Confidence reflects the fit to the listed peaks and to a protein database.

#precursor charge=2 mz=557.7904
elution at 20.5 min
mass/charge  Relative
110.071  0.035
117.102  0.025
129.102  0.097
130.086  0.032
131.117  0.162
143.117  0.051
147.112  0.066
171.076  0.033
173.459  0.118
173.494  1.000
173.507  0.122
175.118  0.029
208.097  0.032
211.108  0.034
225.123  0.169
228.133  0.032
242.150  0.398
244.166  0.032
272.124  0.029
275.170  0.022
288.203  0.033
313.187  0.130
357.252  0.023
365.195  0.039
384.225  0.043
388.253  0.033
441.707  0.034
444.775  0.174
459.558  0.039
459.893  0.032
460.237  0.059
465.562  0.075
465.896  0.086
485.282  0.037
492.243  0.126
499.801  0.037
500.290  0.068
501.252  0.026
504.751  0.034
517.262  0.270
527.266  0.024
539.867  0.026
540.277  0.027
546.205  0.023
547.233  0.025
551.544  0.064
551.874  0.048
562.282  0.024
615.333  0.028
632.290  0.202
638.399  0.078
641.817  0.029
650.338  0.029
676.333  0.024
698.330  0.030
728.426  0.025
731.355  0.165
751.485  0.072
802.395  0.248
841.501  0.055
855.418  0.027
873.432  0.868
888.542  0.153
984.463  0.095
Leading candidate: LQAAVDGPTDK
How sure: near certain, 99%
Mods: none | Molecular formula: C47H79N13O18 | Matched intensity: 48% | Cleavages seen: 8 of 10 | Precursor neutral mass: 1113.566 Da | Order not fixed by the main ion series: P8-D10
Peaks accounted for: 129.102 y1-H2O, 130.086 y1-NH3, 147.112 y1, 225.123 b2-NH3, 242.150 b2, 272.124 int VDG, 313.187 b3, 384.225 b4, 460.237 y4, 492.243 y10-H2O 2+, 501.252 y10 2+, 517.262 y5, 632.290 y6, 731.355 y7, 802.395 y8, 855.418 y9-H2O, 873.432 y9, 984.463 y10-NH3

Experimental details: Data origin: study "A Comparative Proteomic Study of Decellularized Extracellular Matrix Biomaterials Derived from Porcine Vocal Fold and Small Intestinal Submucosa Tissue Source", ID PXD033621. The biological material was derived from Sus scrofa. Sample conditions: material: vocal fold; treatment: decellularized. The protein sample was treated with trypsin for digestion. Tandem mass spectra were obtained on Orbitrap Fusion.